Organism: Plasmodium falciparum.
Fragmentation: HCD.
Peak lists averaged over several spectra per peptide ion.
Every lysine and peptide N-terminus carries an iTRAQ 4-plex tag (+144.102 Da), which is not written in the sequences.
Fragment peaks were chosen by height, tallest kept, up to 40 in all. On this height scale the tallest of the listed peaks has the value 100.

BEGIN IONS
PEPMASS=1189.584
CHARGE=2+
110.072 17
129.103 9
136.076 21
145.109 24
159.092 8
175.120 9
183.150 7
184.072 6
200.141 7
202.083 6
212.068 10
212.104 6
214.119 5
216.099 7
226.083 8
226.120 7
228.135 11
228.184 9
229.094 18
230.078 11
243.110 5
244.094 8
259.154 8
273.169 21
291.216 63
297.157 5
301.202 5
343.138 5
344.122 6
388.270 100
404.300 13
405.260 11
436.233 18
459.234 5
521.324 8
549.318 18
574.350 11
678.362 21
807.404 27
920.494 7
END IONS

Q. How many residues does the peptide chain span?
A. 17 residues.

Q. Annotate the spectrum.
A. [(136.076, "imm(Y)"), (145.109, "tag ion"), (159.092, "imm(W)"), (200.141, "int LN-CO"), (202.083, "int ND-CO"), (228.135, "int LN"), (229.094, "int NN"), (230.078, "int ND"), (243.110, "int NQ"), (273.169, "b1"), (291.216, "y1"), (344.122, "int NDN"), (388.270, "y2"), (436.233, "b2"), (521.324, "a3"), (549.318, "b3"), (574.350, "y3"), (678.362, "b4"), (807.404, "b5"), (920.494, "b6")]

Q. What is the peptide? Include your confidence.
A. QYLEELNDNNQNNAWPK - confident

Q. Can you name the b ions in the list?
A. b1, b2, b3, b4, b5 and b6.

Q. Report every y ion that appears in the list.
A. y1, y2 and y3.

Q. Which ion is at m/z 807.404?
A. The peak at m/z 807.404 is assigned to b5, which represents the first 5 residues (QYLEE), charge 1+.